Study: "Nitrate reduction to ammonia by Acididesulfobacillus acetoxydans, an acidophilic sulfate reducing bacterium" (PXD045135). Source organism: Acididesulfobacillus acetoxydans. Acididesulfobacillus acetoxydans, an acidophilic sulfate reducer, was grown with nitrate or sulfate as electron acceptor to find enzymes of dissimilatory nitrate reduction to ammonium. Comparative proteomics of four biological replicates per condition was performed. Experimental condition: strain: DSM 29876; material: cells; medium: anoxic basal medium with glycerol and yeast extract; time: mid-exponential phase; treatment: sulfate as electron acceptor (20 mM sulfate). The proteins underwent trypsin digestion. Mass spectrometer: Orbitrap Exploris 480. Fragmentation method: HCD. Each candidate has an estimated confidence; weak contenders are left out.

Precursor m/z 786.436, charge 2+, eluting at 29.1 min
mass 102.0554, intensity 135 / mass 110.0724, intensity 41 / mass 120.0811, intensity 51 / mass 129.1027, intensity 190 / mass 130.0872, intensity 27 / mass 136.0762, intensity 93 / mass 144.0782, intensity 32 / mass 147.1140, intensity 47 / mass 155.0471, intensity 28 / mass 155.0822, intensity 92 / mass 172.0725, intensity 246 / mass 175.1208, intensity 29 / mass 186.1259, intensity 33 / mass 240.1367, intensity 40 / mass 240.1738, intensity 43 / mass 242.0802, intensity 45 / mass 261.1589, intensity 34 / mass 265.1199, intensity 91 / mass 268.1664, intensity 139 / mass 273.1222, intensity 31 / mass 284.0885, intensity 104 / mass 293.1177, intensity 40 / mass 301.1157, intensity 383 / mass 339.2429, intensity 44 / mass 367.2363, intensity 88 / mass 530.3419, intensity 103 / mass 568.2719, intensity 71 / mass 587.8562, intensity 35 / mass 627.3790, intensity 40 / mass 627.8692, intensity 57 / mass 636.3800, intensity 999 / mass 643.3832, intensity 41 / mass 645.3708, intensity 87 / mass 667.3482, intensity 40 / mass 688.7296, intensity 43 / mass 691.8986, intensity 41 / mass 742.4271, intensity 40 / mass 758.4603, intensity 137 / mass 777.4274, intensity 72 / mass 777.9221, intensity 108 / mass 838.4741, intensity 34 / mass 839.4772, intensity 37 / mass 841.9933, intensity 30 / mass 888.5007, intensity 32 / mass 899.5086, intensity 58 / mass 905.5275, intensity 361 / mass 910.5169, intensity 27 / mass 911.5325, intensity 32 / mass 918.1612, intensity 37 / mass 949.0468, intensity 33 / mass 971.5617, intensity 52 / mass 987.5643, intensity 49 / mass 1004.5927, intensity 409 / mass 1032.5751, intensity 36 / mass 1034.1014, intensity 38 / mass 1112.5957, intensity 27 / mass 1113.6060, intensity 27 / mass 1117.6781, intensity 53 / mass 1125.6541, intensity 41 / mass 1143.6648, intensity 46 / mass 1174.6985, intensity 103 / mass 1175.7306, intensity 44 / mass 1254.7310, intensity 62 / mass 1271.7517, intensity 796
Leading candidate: NGEPGIVFLDRLNK [0.99]
Modified residues: none
Cleavages seen: 11 of 13
Protein: Ribonucleoside-diphosphate reductase (DEACI_0682, A0A8S0VVS0)
Residues: 255-268
Taxon: Acididesulfobacillus acetoxydans
Ions assigned: {"102.06": "Imm-E", "120.08": "Imm-F", "129.10": "y1-H2O", "130.09": "y1-NH3", "144.08": "a2", "147.11": "y1", "155.05": "b2-NH3", "155.08": "int. PG", "172.07": "b2", "261.16": "y2", "268.17": "int. PGI", "273.12": "a3", "284.09": "b3-NH3", "301.12": "b3", "367.24": "int. PGIV", "530.34": "y4", "568.27": "b6", "587.86": "y10++", "627.38": "y11-H2O++", "627.87": "y11-NH3++", "636.38": "y11++", "645.37": "y5", "667.35": "b7", "691.90": "y12-H2O++", "758.46": "y6", "777.43": "p-H2O++", "777.92": "p-NH3++", "888.50": "y7-NH3", "905.53": "y7", "987.56": "y8-NH3", "1004.59": "y8", "1117.68": "y9", "1174.70": "y10", "1254.73": "y11-NH3", "1271.75": "y11"}